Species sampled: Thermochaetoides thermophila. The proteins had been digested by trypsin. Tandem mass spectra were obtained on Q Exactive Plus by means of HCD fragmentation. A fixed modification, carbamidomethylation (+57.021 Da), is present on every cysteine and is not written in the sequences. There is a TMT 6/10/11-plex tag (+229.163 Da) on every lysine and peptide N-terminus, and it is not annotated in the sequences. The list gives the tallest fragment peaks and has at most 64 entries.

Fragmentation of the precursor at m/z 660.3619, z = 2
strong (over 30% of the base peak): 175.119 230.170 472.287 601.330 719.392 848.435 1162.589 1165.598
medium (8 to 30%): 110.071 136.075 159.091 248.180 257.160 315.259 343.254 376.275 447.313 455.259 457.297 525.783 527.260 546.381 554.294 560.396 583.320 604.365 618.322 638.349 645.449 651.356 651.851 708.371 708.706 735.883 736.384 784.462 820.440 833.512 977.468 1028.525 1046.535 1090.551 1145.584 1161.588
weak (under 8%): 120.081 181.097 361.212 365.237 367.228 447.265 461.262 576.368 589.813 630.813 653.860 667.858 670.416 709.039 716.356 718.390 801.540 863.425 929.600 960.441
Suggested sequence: LNFDEPTVR (0.99)
Molecular formula: C56[13C]4H95N14[15N]O18 | Calculated mass: 1318.7084 Da | Cleavages seen: 7 of 8 | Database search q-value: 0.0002 | Observed mass: 1318.709 Da
Peak labels: 120.08: F immonium | 175.12: y1 | 230.17: whole tag | 257.16: y2-NH3 | 315.26: a1 | 343.25: b1 | 455.26: y4-NH3 | 457.30: b2 | 472.29: y4 | 576.37: a3 | 583.32: y5-H2O | 601.33: y5 | 604.37: b3 | 651.36: prec-H2O²⁺ | 651.85: prec-NH3²⁺ | 716.36: y6 | 719.39: b4 | 820.44: a5 | 848.44: b5 | 863.43: y7 | 960.44: y8-NH3 | 977.47: y8 | 1028.53: b7-H2O | 1046.54: b7